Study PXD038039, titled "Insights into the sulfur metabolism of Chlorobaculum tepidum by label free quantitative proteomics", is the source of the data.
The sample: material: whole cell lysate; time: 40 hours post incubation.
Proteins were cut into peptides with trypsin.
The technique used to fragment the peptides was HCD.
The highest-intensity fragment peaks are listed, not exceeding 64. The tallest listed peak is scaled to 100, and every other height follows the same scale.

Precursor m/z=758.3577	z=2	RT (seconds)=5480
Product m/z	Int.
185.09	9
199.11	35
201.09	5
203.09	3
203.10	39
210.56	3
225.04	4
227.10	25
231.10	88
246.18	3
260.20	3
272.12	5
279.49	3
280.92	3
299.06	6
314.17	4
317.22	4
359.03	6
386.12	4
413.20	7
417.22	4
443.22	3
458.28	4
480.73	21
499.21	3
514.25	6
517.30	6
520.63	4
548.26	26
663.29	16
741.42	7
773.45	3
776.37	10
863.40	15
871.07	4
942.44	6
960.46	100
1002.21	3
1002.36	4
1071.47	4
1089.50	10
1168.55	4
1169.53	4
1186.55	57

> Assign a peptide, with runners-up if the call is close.
TEVPEPSLDMNQR
How sure: 0.99

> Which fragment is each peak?
185.09 internal-PS
199.11 internal-PE-CO
203.10 a2
227.10 internal-PE
231.10 b2
413.20 internal-PSLD
417.22 y3
480.73 y8++
548.26 y4
663.29 y5
776.37 y6
863.40 y7
942.44 y8-H2O
960.46 y8
1089.50 y9
1168.55 y10-H2O
1169.53 y10-NH3
1186.55 y10

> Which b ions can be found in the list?
b2.